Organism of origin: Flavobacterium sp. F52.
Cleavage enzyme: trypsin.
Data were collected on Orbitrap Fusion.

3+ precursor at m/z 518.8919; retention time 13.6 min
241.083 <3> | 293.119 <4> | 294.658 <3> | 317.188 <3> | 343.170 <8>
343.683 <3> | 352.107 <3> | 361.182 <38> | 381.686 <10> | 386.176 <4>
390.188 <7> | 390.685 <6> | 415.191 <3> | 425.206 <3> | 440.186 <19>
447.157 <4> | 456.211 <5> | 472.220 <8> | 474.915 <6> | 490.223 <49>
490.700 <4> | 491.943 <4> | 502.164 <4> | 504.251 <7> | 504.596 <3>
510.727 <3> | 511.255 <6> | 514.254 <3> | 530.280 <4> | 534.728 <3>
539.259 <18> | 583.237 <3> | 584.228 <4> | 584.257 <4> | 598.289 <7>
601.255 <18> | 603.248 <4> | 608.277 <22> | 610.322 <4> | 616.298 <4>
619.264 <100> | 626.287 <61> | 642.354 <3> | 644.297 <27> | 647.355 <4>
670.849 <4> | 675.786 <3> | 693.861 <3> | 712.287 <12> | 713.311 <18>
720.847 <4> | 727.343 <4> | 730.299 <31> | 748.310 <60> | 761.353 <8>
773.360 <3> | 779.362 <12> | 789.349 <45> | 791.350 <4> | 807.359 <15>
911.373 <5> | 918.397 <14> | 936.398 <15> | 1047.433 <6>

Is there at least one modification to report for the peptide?
The answer is no.

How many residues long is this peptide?
13 amino acid residues.

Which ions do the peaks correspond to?
343.170 y3-H2O
361.182 y3
440.186 b4-H2O
490.223 y4
490.700 y8-H2O++
539.259 b5-H2O
601.255 y5-H2O
616.298 a6
619.264 y5
626.287 b6-H2O
644.297 b6
713.311 y12++
730.299 y6-H2O
748.310 y6
779.362 a7
789.349 b7-H2O
807.359 b7
911.373 y7
918.397 b8-H2O
936.398 b8
1047.433 b9-H2O

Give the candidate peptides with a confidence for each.
EGDRVSYEEEEGR (prob. 99%)